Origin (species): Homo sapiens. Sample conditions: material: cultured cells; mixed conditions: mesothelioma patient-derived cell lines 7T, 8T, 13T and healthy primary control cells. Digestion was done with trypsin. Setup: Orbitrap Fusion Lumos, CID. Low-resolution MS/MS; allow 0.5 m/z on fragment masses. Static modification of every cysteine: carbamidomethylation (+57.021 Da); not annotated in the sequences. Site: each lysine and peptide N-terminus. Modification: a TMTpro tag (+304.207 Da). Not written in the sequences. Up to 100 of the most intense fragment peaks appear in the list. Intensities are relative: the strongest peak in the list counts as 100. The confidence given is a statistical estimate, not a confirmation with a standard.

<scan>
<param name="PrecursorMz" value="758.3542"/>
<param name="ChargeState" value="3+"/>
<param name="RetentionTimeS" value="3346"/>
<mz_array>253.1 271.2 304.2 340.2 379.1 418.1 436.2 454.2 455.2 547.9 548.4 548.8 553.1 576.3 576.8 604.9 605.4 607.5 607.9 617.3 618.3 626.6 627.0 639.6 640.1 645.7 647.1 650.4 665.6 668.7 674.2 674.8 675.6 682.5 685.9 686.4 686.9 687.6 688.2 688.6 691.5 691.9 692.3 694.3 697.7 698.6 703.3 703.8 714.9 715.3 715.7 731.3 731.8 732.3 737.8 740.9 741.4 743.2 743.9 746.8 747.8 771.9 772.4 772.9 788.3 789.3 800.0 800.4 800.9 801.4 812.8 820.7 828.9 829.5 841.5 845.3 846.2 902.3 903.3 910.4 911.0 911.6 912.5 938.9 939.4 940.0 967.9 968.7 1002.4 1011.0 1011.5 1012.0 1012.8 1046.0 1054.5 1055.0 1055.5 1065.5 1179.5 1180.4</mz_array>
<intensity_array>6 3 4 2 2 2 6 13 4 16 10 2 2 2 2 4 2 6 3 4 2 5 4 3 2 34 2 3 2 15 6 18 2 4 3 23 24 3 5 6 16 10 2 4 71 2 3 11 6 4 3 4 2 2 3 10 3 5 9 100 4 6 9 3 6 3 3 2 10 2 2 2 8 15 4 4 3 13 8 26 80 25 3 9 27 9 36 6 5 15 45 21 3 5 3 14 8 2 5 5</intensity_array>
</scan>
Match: SNSGPYR[+28.0313]GGYGGGGGYGGSSF - 85% or anything else - 15%
Chemical formula: C93[13C]7H142N26[15N]2O33; Matched intensity: 31%; Protein: Heterogeneous nuclear ribonucleoprotein A0 (HNRNPA0, Q13151); Taxon: Homo sapiens; Order not fixed by the main ion series: S1-G4, P5-Y6
Fragment matches: y2 = 253.1, y3 = 340.2, y4-H2O = 379.1, y5-H2O = 436.2, y5 = 454.2, y5 M+1 = 455.2, b7++ = 547.9, y6 = 617.3, y6 M+1 = 618.3, b4 = 650.4, y7 = 674.2, y15++ = 682.5, b10++ = 686.4, b11++ = 714.9, y8 = 731.3, b13++ = 771.9, y9 = 788.3, y9 M+1 = 789.3, b14++ = 800.4, b15++ = 828.9, y10 = 845.3, y11 = 902.3, y11 M+1 = 903.3, b6 or b16++ = 910.4, b17++ = 939.4, b18++ = 967.9, b19++ = 1011.5, b20++ = 1055.0, y12 = 1065.5, y14 = 1179.5